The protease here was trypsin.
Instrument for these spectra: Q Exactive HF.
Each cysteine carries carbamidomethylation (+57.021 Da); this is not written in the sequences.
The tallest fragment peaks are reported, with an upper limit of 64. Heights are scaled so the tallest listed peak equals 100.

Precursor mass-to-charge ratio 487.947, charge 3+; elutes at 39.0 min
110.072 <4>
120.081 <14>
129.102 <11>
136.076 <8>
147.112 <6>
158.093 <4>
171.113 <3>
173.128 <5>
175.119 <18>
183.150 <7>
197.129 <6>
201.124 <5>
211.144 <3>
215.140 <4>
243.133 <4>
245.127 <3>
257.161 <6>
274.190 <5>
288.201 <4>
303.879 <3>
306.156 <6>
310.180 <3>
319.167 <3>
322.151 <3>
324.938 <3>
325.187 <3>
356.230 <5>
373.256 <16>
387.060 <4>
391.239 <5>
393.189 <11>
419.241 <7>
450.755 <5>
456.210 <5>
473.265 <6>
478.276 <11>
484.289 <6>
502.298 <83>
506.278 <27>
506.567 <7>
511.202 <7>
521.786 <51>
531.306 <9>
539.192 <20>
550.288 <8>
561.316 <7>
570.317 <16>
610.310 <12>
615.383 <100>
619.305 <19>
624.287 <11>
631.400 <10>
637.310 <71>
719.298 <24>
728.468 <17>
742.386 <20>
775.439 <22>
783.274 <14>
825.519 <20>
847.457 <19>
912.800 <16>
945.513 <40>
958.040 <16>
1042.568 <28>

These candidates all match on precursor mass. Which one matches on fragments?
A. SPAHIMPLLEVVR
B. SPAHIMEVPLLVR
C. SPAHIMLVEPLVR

SPAHIMPLLEVVR, listed as A.

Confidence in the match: firm
Peak labels: 110.072 = Imm-H, 158.093 = y1-NH3, 175.119 = y1, 183.150 = int(PL-CO), 211.144 = int(PL), 215.140 = int(LE-CO), 243.133 = int(LE), 257.161 = y2-NH3, 274.190 = y2, 306.156 = int(PAH), 356.230 = y3-NH3, 373.256 = y3, 393.189 = b4, 419.241 = int(PAHI), 478.276 = a5, 484.289 = y4-H2O, 502.298 = y4, 506.278 = b5, 615.383 = y5, 619.305 = b6-H2O, 637.310 = b6, 728.468 = y6, 825.519 = y7, 847.457 = b8